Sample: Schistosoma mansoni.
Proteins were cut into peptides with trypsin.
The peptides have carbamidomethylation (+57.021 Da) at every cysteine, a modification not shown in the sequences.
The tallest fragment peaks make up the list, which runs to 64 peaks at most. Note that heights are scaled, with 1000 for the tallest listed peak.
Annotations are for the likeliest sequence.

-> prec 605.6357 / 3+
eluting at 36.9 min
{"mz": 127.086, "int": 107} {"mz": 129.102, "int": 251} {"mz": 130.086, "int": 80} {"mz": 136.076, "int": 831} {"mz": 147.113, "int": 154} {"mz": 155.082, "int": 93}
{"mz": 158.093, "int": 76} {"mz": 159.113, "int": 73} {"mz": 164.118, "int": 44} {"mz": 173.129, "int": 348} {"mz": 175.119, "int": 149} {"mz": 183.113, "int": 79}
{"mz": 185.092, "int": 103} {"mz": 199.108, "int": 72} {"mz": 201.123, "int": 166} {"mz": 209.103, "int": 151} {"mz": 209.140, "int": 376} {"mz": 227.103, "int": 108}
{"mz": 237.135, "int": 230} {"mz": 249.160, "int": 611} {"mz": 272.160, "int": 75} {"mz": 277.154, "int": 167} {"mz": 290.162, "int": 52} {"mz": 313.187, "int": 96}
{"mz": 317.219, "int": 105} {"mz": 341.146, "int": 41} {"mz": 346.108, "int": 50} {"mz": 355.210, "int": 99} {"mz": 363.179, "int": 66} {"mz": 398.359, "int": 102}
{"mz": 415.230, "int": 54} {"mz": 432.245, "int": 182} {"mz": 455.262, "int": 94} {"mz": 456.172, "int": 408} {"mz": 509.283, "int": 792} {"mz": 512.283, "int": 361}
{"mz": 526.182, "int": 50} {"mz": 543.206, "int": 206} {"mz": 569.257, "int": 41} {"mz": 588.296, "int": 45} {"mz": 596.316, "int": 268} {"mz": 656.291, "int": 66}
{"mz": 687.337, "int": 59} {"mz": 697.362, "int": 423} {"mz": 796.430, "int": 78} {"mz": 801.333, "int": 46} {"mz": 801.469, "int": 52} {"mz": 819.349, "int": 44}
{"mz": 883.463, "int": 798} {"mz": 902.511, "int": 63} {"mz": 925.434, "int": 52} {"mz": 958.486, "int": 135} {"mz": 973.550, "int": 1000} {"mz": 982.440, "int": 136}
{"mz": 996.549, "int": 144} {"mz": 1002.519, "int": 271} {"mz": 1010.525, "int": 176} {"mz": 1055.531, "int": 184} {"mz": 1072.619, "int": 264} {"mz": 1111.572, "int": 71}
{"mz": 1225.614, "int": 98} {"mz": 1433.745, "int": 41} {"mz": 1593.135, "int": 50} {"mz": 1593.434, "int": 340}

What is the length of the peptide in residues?
Peptide length = 17 residues.

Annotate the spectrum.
{"147.113": "y1 +K", "355.210": "y3 +HA", "509.283": "y5 +PG", "596.316": "y6 +S", "697.362": "y7 +T", "796.430": "y8 +V", "883.463": "y9 +S", "996.549": "y10 +I", "1111.572": "y11 +D", "1225.614": "y12 +N", "277.154": "b2 +LY", "819.349": "b7", "129.102": "y1-H2O", "130.086": "y1-NH3", "201.123": "y2-NH3", "801.333": "b7-H2O", "249.160": "a2", "127.086": "internal PG-CO", "155.082": "internal PG", "185.092": "internal SP", "199.108": "internal PE-CO", "209.103": "internal HA", "227.103": "internal PE", "341.146": "internal PEN", "363.179": "internal PGHA", "456.172": "internal PEND", "569.257": "internal PENDI", "656.291": "internal PENDIS", "136.076": "imm. Y"}

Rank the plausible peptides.
LYSPENDISVTSPGHAK
Est. probability: 99%

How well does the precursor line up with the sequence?
Against the calculated m/z of 605.6355, the error is +0.3 ppm.

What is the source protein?
Elongator complex protein 2 (A0A3Q0KFS0), residues 329 to 345.

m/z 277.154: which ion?
You are looking at b2 at m/z 277.154, which corresponds to the first 2 residues (LY), charge 1+.